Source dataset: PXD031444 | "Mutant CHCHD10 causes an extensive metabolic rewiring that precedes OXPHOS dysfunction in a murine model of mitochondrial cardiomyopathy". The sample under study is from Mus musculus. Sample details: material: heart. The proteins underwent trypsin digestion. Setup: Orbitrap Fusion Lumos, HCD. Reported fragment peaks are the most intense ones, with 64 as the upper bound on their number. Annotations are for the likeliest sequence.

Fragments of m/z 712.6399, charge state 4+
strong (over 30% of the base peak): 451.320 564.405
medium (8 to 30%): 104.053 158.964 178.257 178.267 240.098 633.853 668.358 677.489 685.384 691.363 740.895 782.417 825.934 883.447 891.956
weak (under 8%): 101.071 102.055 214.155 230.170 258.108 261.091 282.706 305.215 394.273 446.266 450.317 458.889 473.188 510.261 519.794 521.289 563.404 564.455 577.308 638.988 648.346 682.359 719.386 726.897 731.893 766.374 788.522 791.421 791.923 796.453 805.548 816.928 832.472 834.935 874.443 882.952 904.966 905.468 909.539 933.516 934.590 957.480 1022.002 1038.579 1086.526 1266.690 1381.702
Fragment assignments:
564.405,y2+
451.320,y1+
691.363,b9++
891.956,b13++
677.489,y3+
740.895,b10++
633.853,b8++
240.098,int. EQ-H2O
104.053,imm(M)
883.447,b13-NH3++
825.934,b12-H2O++
782.417,b11-H2O++
957.480,b14++
805.548,y4+
796.453,b4+
1022.002,b15++
1038.579,b6+
788.522,y4-NH3+
101.071,imm(Q)
834.935,b12++
791.923,b11++ isotope
282.706,y2++
909.539,b5+
102.055,imm(E)
305.215,cleaved tag
791.421,b11++
258.108,int. EQ
519.794,b6++
473.188,int. ELDD
446.266,b5-H2O++
882.952,b13-H2O++
1266.690,b8+
731.893,b10-H2O++
682.359,b9-H2O++
261.091,int. ME
934.590,y5+
Ranked matches: {"SEFK[+304.2071]LELDDVTSNMEQIIK[+304.2071]": "99%"}
Modifications: a TMTpro tag on K4 and a TMTpro tag on K19 | Elemental formula: C113[13C]14H209N25[15N]4O41S | Monoisotopic mass: 2846.5233 Da | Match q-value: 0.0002 | Precursor neutral mass: 2846.530 Da | Residues whose order the peaks leave open: S1-K4, L7-D8